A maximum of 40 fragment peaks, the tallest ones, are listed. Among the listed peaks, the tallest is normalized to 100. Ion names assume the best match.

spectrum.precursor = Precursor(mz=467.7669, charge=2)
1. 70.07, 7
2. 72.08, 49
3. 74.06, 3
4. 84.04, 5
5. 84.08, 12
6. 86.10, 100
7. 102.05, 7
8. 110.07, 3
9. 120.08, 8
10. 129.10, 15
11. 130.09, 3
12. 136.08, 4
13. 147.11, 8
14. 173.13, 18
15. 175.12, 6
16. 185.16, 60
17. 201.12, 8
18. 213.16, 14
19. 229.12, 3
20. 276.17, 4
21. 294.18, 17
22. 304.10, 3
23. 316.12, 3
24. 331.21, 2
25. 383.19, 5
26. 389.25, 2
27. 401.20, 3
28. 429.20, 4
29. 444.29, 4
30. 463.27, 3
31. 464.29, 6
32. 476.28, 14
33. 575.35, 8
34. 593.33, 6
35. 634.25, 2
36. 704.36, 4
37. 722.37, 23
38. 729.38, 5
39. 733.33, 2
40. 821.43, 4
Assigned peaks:
147.11  y1 +K
294.18  y2 +F
464.29  y4 +GI
593.33  y5 +E
722.37  y6 +E
213.16  b2 +LV
129.10  y1-H2O
130.09  y1-NH3
276.17  y2-H2O
389.25  y3-H2O
704.36  y6-H2O
185.16  a2
201.12  internal-VE-CO
229.12  internal-VE
316.12  internal-EEG
429.20  internal-EEGI
72.08  imm(V)
84.04  imm(E-H2O)
84.08  imm(K-NH3)
86.10  imm(L/I)
102.05  imm(E)
120.08  imm(F)
Peptide call: LVEEGIFK
Match confidence: 0.99
Modified residues: none
Calculated monoisotopic mass: 933.5171 Da
Mass error: +2.3 ppm
Intensity explained: 78%

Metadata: Organism(s): Maribacter sp. MAR_2009_72. Sample details: strain: MAR_2009_72 (DSM 29384); material: cells; medium: HaHa_100V with 0.3 g/L casamino acids; treatment: galactose; dose: 2 g/L; time: harvest at OD600 0.25. The digest was prepared with trypsin. For these measurements the instrument was Q Exactive HF and fragmentation was done by HCD.